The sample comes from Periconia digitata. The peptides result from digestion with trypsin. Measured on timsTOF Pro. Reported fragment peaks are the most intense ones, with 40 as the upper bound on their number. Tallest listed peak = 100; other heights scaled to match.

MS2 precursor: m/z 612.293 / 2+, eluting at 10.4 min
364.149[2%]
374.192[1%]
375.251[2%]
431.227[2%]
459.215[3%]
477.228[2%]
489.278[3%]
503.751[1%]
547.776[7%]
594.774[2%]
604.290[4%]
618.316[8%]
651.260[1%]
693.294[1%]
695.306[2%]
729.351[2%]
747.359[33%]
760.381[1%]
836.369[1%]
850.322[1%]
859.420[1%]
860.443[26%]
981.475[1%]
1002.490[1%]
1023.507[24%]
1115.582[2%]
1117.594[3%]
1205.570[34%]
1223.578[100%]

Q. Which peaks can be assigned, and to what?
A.
mz,ion
489.278,y4
618.316,y5 +E
747.359,y6 +E
860.443,y7 +L
1023.507,y8 +Y
547.776,y9 2+ +A
364.149,b3 +EAY
477.228,b4 +L
729.351,y6-H2O
503.751,y8-NH3 2+
1223.578,precursor

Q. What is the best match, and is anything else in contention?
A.
  EAYLEEDAKR (99%)

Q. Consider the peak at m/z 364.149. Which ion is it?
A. Peak at m/z 364.149, assigned b3: the first 3 residues (EAY), charge 1+.